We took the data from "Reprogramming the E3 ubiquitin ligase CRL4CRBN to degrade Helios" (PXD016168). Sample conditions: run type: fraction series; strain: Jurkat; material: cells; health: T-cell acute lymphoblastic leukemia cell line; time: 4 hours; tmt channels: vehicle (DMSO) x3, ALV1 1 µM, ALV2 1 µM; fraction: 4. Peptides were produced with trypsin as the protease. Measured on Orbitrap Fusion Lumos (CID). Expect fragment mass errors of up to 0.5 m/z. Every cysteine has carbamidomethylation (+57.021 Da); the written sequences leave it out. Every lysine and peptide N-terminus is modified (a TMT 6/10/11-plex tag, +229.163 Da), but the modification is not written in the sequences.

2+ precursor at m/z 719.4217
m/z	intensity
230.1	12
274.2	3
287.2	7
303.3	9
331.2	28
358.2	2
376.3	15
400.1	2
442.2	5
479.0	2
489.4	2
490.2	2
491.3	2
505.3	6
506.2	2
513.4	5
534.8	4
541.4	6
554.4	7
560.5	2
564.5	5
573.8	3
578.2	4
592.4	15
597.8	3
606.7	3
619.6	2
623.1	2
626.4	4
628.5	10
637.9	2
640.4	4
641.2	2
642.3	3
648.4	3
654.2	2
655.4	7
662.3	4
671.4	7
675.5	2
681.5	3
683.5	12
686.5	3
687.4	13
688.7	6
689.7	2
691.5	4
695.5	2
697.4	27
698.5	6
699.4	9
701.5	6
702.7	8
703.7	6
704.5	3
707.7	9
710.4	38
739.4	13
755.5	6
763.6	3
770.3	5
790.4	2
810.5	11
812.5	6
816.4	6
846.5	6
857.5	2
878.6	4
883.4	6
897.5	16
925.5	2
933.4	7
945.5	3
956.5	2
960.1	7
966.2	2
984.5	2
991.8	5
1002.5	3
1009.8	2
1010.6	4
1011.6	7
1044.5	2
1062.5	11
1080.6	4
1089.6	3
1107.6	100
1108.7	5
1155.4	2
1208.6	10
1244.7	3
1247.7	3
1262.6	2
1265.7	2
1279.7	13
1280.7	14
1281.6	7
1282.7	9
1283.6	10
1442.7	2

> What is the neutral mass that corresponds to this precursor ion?
From (m/z − 1.00728) × 2 we get 1436.829 Da.

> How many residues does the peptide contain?
The peptide is 9 residues long.

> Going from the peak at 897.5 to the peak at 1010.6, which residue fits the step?
For a gap of 113.1, the match is leucine or isoleucine (L/I), with residue mass 113.1.

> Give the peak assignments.
376.3 y1 +K; 505.3 y2 +E; 592.4 y3 +S; 739.4 y4 +F; 810.5 y5 +A; 897.5 y6 +S; 1010.6 y7 +L; 1107.6 y8 +P; 554.4 y8^2+; 331.2 b1 +T; 541.4 b3 +PL; 628.5 b4 +S; 699.4 b5 +A; 846.5 b6 +F; 933.4 b7 +S; 1062.5 b8 +E; 358.2 y1-H2O; 1089.6 y8-H2O; 681.5 b5-H2O; 1044.5 b8-H2O; 303.3 a1; 513.4 a3; 671.4 a5; 710.4 prec-H2O^2+; 506.2 y2 isotope; 1108.7 y8 isotope

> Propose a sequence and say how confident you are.
TPLSAFSEK (confident)

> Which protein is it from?
Centrosome-associated protein ALMS1 (ALMS1, Q8TCU4), residues 3187 to 3195.

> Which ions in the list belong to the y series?
y1, y2, y3, y4, y5, y6, y7 and y8.